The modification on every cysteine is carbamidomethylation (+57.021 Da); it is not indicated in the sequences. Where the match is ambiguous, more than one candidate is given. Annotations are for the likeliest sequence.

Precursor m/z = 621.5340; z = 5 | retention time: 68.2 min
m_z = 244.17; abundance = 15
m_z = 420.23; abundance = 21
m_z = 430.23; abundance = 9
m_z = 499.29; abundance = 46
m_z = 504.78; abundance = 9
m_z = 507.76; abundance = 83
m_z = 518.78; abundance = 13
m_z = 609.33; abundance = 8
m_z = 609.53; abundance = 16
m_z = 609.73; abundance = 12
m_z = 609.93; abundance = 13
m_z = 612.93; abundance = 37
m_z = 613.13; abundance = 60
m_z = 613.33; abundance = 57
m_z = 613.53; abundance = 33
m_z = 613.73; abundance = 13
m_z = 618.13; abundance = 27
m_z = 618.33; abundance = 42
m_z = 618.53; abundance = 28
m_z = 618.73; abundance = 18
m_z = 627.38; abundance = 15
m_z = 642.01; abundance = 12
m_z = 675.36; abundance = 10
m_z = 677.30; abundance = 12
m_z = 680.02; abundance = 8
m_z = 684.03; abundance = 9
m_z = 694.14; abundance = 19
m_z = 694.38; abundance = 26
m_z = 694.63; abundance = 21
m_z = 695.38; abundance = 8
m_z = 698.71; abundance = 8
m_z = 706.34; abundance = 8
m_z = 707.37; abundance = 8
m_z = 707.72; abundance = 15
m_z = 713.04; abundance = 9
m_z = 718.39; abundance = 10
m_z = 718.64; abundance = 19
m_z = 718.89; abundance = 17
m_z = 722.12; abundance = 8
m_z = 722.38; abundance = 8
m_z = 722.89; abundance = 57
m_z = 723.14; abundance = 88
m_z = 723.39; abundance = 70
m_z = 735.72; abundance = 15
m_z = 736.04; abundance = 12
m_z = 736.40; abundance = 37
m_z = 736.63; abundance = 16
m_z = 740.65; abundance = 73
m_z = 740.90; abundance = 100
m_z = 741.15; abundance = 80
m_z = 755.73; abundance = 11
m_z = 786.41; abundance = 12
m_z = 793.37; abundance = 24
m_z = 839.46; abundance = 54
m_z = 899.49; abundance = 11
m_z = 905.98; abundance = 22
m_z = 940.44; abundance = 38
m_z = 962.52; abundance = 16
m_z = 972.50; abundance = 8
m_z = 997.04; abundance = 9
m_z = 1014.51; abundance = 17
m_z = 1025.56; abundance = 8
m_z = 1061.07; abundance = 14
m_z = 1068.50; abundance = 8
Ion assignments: 244.17 = y(2) +PK, 499.29 = y(5) +PAS, 627.38 = y(6) +K, 839.46 = y(8) +PD, 420.23 = y(8)^2, 905.98 = y(16)^2, 962.52 = y(17)^2 +L, 642.01 = y(17)^3, 735.72 = y(20)^3 +SGH, 786.41 = b(7), 899.49 = b(8) +L, 680.02 = b(18)^3, 713.04 = b(19)^3 +V, 755.73 = b(20)^3 +Q, 618.13 = prec-NH3^5, 618.33 = prec-NH3^5 isotope, 618.53 = prec-NH3^5 2nd isotope, 618.73 = prec-NH3^5 3rd isotope
ID: [+43.0058]-TADSLRVLSGHLMQTRDLVQPDKPASPK
How sure: 90%
Close rivals: nothing close
Modified residues: carbamylation on the N-terminus | Molecular formula: C132H223N41O43S | Monoisotopic mass: 3102.6244 Da | Protein match: Zinc finger CCCH domain-containing protein 14 (ZC3H14, Q6PJT7) | Protein positions: 490-517 | Order not shown by the fragments: T1-V7, S9-H11, M13-L18, P21-D22, P24-S26, P27-K28

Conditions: Source species: Homo sapiens. Recorded for this sample: strain: U2OS; treatment: untreated; time: 0 h; extract: His10-SUMO-2 conjugate purification (denaturing). Digestion protease: trypsin. Fragment ions were generated by HCD.